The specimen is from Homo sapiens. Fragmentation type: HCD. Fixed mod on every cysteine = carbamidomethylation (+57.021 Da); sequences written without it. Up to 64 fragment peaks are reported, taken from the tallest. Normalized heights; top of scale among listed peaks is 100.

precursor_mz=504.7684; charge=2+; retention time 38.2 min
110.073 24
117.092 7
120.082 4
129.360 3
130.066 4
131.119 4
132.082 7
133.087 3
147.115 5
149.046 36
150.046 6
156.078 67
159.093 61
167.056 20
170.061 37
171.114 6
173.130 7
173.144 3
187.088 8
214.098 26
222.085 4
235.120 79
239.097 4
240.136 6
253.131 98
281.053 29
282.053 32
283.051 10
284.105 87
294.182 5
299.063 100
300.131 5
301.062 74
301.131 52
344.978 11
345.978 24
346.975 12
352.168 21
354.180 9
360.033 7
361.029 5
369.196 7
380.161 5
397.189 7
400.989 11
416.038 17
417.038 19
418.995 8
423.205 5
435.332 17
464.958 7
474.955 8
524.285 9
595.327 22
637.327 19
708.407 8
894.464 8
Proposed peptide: WNLAAVTPH
Assignment confidence: 99%
Theoretical neutral mass: 1007.5189 Da | Mass error: +3.4 ppm | Explained intensity: 44% | Bond coverage: 6 of 8 | Protein: G1/S-specific cyclin-D2 (CCND2, P30279) | Taxon: Homo sapiens | Stretches of unproven order: W1-N2, A5-V6
Assigned peaks: 156.078 (y(1)), 253.131 (y(2)), 354.180 (y(3)), 524.285 (y(5)), 595.327 (y(6)), 708.407 (y(7)), 301.131 (b(2)), 235.120 (y(2)-H2O), 284.105 (b(2)-NH3), 397.189 (b(3)-NH3), 110.073 (Imm-H), 159.093 (Imm-W)